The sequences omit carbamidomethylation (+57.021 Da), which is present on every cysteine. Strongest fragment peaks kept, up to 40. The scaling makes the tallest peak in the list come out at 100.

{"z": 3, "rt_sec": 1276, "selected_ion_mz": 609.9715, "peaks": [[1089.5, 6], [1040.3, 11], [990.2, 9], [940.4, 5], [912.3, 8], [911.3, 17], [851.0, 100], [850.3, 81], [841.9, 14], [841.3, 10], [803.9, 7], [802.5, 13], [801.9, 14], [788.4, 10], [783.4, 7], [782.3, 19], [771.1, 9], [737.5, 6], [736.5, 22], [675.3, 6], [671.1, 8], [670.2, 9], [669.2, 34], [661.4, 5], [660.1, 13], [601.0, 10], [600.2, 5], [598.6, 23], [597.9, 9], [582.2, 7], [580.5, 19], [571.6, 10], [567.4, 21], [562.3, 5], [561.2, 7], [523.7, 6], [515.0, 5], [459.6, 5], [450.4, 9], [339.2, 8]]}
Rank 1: KPMMTAKEEISNYTGK
Estimated probability: 0.99
From protein: Aldehyde-alcohol dehydrogenase (C8U37_1337, A0A2T5I843) | Taxon: Trichococcus patagoniensis | Stretches of unproven order: M4-A6, N12-K16
Peak labels: 582.2 -> y5, 669.2 -> y6, 782.3 -> y7, 911.3 -> y8, 1040.3 -> y9, 736.5 -> y13^2+, 801.9 -> y14^2+, 850.3 -> y15^2+, 567.4 -> y15^3+, 660.1 -> b6, 788.4 -> b7, 523.7 -> b9^2+, 580.5 -> b10^2+, 803.9 -> b14-H2O^2+, 841.3 -> b15^2+ or y15-H2O^2+, 670.2 -> y6 13C, 783.4 -> y7 13C, 912.3 -> y8 13C

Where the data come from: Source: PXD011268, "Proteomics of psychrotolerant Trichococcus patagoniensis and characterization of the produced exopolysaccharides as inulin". Taxon: Trichococcus patagoniensis. Recorded for this sample: strain: DSM 18806T; material: cells; treatment: growth at 30 °C; extract: French press lysate, in-gel tryptic digest; fraction: gel slice a. Digestion of the proteins employed trypsin. The mass spectrometer used was LTQ Orbitrap, with CID as the fragmentation method. Fragment tolerance: 0.5 m/z.